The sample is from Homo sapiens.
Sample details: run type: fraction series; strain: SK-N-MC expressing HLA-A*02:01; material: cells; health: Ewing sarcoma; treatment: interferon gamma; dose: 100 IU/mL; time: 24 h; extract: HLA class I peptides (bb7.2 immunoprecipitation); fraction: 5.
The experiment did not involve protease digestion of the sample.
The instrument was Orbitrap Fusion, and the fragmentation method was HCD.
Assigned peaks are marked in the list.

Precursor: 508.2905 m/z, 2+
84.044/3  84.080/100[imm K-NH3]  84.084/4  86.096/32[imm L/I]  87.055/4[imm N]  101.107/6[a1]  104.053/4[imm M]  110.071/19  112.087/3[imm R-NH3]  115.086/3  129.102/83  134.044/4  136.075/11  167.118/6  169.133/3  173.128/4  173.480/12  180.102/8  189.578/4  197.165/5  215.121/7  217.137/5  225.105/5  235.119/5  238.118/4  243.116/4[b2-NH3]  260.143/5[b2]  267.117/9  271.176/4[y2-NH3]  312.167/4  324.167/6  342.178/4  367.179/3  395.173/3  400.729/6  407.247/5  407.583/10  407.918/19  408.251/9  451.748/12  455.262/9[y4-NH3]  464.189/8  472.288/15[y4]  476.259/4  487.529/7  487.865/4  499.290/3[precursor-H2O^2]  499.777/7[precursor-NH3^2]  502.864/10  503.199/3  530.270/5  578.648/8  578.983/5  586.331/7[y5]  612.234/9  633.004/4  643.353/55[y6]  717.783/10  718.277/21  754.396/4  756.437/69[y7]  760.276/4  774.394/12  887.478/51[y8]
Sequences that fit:
- KMLGNPSRL, almost certain
PTMs: none
Monoisotopic mass: 1014.5644 Da
Intensity explained: 48%
Organism: Homo sapiens
Observed mass: 1014.566 Da
Order not fixed by the main ion series: P6-L9